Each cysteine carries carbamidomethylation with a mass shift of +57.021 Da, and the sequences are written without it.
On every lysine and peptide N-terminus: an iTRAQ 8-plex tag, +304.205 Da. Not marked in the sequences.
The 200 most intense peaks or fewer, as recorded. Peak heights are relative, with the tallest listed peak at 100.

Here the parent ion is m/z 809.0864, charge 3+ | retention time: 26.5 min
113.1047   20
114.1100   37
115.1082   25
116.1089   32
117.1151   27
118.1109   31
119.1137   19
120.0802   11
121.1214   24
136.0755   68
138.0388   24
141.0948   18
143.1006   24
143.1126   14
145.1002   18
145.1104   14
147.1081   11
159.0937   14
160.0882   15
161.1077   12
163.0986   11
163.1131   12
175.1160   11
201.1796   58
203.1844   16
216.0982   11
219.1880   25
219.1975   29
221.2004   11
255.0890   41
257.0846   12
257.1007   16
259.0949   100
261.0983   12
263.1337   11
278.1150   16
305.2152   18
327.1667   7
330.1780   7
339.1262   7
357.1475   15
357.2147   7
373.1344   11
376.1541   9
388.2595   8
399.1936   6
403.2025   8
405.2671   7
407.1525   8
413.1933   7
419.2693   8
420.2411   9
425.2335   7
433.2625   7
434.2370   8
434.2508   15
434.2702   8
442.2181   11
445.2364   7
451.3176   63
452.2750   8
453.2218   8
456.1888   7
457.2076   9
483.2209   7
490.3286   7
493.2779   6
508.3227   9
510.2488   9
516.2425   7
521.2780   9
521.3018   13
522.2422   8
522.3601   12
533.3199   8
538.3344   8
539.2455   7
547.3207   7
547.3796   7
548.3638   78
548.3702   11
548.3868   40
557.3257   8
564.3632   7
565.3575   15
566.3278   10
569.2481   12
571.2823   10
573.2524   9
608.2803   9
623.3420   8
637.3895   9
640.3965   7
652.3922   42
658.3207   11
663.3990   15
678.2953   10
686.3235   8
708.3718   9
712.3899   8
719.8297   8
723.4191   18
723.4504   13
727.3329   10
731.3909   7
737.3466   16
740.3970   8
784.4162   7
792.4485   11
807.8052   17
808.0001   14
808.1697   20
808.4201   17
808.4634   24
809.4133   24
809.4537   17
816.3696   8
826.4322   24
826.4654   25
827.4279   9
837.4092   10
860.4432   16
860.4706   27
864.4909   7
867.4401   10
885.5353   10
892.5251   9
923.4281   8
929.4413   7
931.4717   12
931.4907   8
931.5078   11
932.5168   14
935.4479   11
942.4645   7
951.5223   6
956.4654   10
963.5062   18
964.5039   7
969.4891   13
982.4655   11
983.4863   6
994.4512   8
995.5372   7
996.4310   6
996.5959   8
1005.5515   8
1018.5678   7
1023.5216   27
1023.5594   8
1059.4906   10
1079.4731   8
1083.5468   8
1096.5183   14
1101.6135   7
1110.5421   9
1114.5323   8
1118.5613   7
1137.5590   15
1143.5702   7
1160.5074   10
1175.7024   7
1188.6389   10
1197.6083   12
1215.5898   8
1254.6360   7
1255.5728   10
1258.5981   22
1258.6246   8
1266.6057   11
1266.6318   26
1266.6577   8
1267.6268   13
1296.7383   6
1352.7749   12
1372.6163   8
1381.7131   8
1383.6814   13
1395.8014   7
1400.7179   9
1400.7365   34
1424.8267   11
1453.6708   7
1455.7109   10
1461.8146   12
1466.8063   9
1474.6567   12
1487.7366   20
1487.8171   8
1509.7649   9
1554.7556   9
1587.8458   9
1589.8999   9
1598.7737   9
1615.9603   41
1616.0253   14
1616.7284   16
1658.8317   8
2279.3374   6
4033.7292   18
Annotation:
mz,ion
451.3176,y1
548.3702,y2
663.3990,y3
826.4654,y4
434.2508,b1
521.2780,b2
860.4706,b5
1023.5216,b6
1137.5590,b7
1266.6057,b8
995.5372,a6
136.0755,imm Y
113.1047,reporter ion
114.1100,reporter ion
115.1082,reporter ion
116.1089,reporter ion
117.1151,reporter ion
118.1109,reporter ion
119.1137,reporter ion
121.1214,reporter ion
Rank 1: ESPLEYNEYAVYDPK
How sure: 99%
Runners-up: n/a
PTMs: only the fixed ones | Precursor mass error: +2.6 ppm | Cleavages seen: 10 of 14 | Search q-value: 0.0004 | Protein's organism: Arachis hypogaea | Order not fixed by the main ion series: P3-E5, Y9-V11

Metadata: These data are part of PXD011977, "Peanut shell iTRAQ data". Sample organism: Arachis hypogaea. Sample conditions: run type: fraction series; material: shell; extract: high-pH reversed-phase peptide fraction; itraq channels: mixed treatment conditions. Enzyme used for proteolysis: trypsin. MS instrument: TripleTOF 5600.